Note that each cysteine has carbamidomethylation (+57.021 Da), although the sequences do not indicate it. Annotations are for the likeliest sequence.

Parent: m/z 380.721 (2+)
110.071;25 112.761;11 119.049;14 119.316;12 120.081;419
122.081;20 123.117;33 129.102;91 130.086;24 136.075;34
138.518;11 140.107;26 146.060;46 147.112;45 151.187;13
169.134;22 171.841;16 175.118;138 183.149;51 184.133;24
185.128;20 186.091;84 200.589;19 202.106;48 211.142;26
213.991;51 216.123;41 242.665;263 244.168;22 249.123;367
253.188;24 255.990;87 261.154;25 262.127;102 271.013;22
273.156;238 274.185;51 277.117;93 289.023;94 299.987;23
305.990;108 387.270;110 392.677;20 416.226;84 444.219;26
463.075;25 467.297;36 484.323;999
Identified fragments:
- 120.081: F immonium
- 175.118: y(1)+
- 183.149: int. PL-CO
- 211.142: int. PL
- 242.665: y(4)++
- 249.123: a(2)+
- 274.185: y(2)+
- 277.117: b(2)+
- 387.270: y(3)+
- 467.297: y(4)-NH3+
- 484.323: y(4)+
Best match: FEPLVR, 80%

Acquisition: Sample source (organism): Homo sapiens. The protease here was trypsin. Fragmentation type: HCD.